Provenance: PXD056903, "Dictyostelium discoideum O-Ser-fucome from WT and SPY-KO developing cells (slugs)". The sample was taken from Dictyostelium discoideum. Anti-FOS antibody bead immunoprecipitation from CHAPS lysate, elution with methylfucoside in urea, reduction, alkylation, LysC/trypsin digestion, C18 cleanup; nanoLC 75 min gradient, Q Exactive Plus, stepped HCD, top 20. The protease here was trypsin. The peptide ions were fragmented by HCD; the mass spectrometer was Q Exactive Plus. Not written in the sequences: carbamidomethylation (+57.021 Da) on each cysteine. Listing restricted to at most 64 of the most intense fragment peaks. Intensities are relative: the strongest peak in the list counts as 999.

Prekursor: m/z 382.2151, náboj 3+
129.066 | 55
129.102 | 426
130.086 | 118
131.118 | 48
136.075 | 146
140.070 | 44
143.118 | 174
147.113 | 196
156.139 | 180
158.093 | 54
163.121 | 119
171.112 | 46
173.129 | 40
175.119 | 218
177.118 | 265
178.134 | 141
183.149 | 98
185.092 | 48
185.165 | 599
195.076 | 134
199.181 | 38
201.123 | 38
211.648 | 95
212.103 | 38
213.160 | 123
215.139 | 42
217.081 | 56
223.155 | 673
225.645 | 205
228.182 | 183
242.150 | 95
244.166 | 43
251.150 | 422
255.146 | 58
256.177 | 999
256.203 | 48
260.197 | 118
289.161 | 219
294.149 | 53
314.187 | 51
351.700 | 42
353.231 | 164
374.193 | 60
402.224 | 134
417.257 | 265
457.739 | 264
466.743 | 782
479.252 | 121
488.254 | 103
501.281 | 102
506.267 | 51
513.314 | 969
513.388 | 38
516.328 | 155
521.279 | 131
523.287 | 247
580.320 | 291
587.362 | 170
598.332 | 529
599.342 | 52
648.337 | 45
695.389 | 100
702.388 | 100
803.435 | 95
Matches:
1. VIETDAVKGGR: secure, 99%
PTMs: none
Molecular formula: C48H85N15O17
Monoisotopic mass: 1143.6248 Da
Precursor error: -1.1 ppm
Intensity explained: 29%
Backbone bonds with an ion: 9 of 10
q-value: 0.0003
Species: Dictyostelium discoideum
Fragment matches:
129.066 | 55 (none)
129.102 | 426 (none)
130.086 | 118 (none)
131.118 | 48 (none)
136.075 | 146 (none)
140.070 | 44 (none)
143.118 | 174 (none)
147.113 | 196 (none)
156.139 | 180 (none)
158.093 | 54 (y1-NH3)
163.121 | 119 (none)
171.112 | 46 (none)
173.129 | 40 (none)
175.119 | 218 (y1)
177.118 | 265 (none)
178.134 | 141 (none)
183.149 | 98 (none)
185.092 | 48 (none)
185.165 | 599 (a2)
195.076 | 134 (none)
199.181 | 38 (none)
201.123 | 38 (none)
211.648 | 95 (none)
212.103 | 38 (none)
213.160 | 123 (b2)
215.139 | 42 (none)
217.081 | 56 (none)
223.155 | 673 (none)
225.645 | 205 (none)
228.182 | 183 (none)
242.150 | 95 (none)
244.166 | 43 (none)
251.150 | 422 (none)
255.146 | 58 (none)
256.177 | 999 (none)
256.203 | 48 (none)
260.197 | 118 (none)
289.161 | 219 (y3)
294.149 | 53 (none)
314.187 | 51 (none)
351.700 | 42 (y7^2)
353.231 | 164 (none)
374.193 | 60 (none)
402.224 | 134 (y8^2)
417.257 | 265 (y4)
457.739 | 264 (y9-H2O^2)
466.743 | 782 (y9^2)
479.252 | 121 (none)
488.254 | 103 (none)
501.281 | 102 (none)
506.267 | 51 (none)
513.314 | 969 (none)
513.388 | 38 (none)
516.328 | 155 (y5)
521.279 | 131 (none)
523.287 | 247 (y10^2)
580.320 | 291 (none)
587.362 | 170 (y6)
598.332 | 529 (none)
599.342 | 52 (none)
648.337 | 45 (none)
695.389 | 100 (none)
702.388 | 100 (y7)
803.435 | 95 (y8)